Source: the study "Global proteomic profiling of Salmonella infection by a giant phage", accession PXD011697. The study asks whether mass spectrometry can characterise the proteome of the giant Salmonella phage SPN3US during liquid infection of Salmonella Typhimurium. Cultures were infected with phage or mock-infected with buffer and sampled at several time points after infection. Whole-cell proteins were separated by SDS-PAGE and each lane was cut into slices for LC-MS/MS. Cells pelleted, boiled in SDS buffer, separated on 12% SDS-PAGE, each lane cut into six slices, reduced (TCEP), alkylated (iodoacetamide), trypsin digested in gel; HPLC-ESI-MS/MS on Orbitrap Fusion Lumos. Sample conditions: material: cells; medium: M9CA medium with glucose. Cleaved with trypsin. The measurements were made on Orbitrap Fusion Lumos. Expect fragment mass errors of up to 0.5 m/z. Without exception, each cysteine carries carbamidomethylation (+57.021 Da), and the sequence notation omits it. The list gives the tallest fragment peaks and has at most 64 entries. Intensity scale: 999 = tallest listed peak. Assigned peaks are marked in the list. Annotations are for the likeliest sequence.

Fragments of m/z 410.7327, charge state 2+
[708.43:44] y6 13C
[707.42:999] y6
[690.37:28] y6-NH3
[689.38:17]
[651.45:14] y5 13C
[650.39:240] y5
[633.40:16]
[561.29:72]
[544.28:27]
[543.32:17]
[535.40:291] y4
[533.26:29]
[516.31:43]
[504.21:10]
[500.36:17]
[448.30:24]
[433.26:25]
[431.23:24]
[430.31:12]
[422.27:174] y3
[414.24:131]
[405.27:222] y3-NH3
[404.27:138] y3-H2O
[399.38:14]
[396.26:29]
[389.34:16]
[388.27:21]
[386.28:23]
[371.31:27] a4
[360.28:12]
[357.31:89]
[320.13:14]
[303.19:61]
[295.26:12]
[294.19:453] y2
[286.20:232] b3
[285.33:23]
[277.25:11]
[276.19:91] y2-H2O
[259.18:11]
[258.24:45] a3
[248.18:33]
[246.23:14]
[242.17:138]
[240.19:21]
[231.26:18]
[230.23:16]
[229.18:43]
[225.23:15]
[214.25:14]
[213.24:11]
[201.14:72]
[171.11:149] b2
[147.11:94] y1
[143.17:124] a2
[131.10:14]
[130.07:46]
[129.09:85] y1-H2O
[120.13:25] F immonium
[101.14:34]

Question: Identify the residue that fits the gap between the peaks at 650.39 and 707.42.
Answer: The difference is 57.03, which corresponds to glycine (G), residue mass 57.02.

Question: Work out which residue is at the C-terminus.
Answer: K = lysine.

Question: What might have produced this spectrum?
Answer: LGDIQFK
Certainty: 99%

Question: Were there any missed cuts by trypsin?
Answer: No missed cleavages.

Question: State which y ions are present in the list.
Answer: y1, y2, y3, y4, y5 and y6.

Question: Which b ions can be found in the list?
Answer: b2 and b3.

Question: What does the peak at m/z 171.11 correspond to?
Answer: At m/z 171.11 the ion is b2, which denotes the first 2 residues (LG), charge 1+.